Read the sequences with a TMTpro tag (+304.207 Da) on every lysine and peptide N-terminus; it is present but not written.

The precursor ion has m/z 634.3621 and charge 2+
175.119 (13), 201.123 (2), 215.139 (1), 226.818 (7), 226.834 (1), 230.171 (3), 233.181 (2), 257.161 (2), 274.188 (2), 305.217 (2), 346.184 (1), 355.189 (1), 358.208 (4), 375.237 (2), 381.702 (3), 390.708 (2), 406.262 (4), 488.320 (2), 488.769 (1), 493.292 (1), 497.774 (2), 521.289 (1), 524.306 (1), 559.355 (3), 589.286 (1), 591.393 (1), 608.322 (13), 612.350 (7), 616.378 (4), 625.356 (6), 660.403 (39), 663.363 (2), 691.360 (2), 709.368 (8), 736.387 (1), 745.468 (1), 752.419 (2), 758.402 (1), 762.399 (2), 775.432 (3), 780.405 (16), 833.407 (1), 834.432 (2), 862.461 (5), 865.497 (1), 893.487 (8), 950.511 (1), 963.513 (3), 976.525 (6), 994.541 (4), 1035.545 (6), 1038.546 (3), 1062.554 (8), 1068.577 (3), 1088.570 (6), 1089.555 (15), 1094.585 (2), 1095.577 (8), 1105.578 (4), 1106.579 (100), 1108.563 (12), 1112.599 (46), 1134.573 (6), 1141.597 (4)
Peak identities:
ion	m/z
y1	175.12
y2-NH3	257.16
y2	274.19
whole tag	305.22
y3-NH3	358.21
y3	375.24
b1	406.26
y4	488.32
b2	493.29
y5	559.36
b3	608.32
prec-H2O^2	625.36
y6	660.40
b4-H2O	691.36
b4	709.37
y7-NH3	758.40
b5-H2O	762.40
y7	775.43
b5	780.41
y8	862.46
a6	865.50
b6	893.49
b7-H2O	976.53
b7	994.54
Assignment: TSDTALTVR (99%)
Modifications: only the fixed ones; Formula: C47[13C]7H95N13[15N]2O19; Precursor error: -0.6 ppm; Matched intensity: 35%; Bonds covered: 8 of 8; Protein match: Bdellovibrio beta-sandwich domain-containing protein (Bd1859, Q6MLZ4); Taxon: Bdellovibrio bacteriovorus; Neutral mass: 1266.710 Da; Stretches of unproven order: none

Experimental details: The sample under study is from Bdellovibrio bacteriovorus HD100. Sample conditions: strain: HD100 and K-12 MG1655; material: cell pellet; genotype: wild type; medium: Ca/HEPES buffer. Proteolysis: trypsin. Spectra were acquired on Orbitrap Fusion Lumos.